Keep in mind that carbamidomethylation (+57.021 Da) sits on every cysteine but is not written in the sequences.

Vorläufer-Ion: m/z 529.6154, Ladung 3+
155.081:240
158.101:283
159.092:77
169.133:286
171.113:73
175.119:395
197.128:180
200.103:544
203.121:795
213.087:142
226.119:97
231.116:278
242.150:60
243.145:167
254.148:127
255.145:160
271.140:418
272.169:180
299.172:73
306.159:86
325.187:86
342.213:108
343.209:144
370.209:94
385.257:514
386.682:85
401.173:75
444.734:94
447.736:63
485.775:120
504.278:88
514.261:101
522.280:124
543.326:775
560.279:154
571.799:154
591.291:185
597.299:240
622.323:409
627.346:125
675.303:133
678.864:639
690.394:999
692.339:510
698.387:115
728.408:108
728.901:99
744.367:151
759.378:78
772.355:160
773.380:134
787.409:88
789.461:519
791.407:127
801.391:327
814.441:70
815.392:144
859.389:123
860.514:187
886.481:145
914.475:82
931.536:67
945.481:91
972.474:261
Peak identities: 175.12 [y(1)], 203.12 [a(2)], 231.12 [b(2)], 255.15 [y(2)-NH3], 272.17 [y(2)], 385.26 [y(3)], 485.78 [y(8)++], 571.80 [y(10)++], 622.32 [y(11)++], 678.86 [y(12)++], 814.44 [y(7)]
Match: MVITGDRSQVDLPR [99%]
Modifications: none | Calculated mass: 1585.8246 Da | Error: -0.2 ppm | Bond coverage: 8 of 13 | Protein: PhoH-like protein (SPOA0006, Q5LLK3) | Protein positions: 276-289

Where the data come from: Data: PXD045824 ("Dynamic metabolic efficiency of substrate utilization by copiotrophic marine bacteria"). Species listed for the study: Alteromonas macleodii and Ruegeria pomeroyi DSS-3. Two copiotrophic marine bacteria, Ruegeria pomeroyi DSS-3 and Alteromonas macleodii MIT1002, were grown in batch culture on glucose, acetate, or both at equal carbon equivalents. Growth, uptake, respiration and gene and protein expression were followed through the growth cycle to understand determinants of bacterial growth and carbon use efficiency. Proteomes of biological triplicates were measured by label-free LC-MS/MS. enzyme=trypsin. Measurements were performed with Orbitrap Fusion as the instrument.